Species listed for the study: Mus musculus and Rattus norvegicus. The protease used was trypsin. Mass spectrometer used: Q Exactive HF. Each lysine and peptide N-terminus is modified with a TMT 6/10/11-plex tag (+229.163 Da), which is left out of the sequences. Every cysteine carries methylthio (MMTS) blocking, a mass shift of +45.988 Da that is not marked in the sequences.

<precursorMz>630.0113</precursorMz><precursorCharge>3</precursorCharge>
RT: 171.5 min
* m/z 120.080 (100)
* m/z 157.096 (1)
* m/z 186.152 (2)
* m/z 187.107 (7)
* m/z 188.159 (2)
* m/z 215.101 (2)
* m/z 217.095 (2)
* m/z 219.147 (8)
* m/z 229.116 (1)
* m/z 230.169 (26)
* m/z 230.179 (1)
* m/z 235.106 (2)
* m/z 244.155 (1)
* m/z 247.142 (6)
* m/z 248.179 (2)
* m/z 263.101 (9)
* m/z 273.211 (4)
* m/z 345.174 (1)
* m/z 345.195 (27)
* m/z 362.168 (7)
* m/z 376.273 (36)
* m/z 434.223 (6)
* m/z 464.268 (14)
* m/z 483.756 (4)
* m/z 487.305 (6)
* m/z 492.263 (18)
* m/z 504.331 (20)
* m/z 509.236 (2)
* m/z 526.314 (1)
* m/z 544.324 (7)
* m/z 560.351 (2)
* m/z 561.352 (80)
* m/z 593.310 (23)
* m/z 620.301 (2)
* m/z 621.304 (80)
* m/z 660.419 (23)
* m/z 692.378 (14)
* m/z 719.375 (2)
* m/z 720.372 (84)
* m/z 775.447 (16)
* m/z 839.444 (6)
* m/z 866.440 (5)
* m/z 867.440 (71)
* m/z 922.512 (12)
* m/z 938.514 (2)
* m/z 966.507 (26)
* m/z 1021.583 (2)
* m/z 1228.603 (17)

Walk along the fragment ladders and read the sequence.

In neutral form, the 3+ precursor at m/z 630.0113 has a mass of 1887.012 Da.

From a start of water plus a proton (19.018), the y ions read from the C-terminal end:
y1 376.273: +357.255 = K(+229.16)
y2 504.331: +128.058 = Q
y3 561.352: +57.021 = G
y4 660.419: +99.067 = V
y5 775.447: +115.028 = D
y6 922.512: +147.065 = F
y7 1021.583: +99.071 = V
From the last y ion to the intact peptide (MH+): 866.44 = residues not identified by this step

The b series goes from the N-terminus, and its starting value is a proton (1.007):
b1 345.195: +344.188 = D with the terminal +229.16
b2 492.263: +147.068 = F
b3 621.304: +129.041 = E
b4 720.372: +99.068 = V
b5 867.440: +147.068 = F
b6 966.507: +99.067 = V
b8 1228.603: +262.096 = perhaps C(+45.99) + L/I, or D + F, or M + M (order unknown)

The matched peptide is DFEVFVFDVGQK, calculated mass 1887.018 Da.

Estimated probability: 0.99
Peak assignments:
376.273  y1
504.331  y2
561.352  y3
660.419  y4
775.447  y5
922.512  y6
1021.583  y7
345.195  b1
492.263  b2
621.304  b3
720.372  b4
867.440  b5
966.507  b6
1228.603  b8
487.305  y2-NH3
244.155  y2-NH3^2
544.324  y3-NH3
464.268  a2
593.310  a3
692.378  a4
839.444  a5
938.514  a6
157.096  int. VG
187.107  int. DV-CO
215.101  int. DV
219.147  int. VF-CO
229.116  int. EV
235.106  int. FD-CO
247.142  int. VF
263.101  int. FD
362.168  int. VFD
509.236  int. FVFD
120.080  imm. F
230.169  intact tag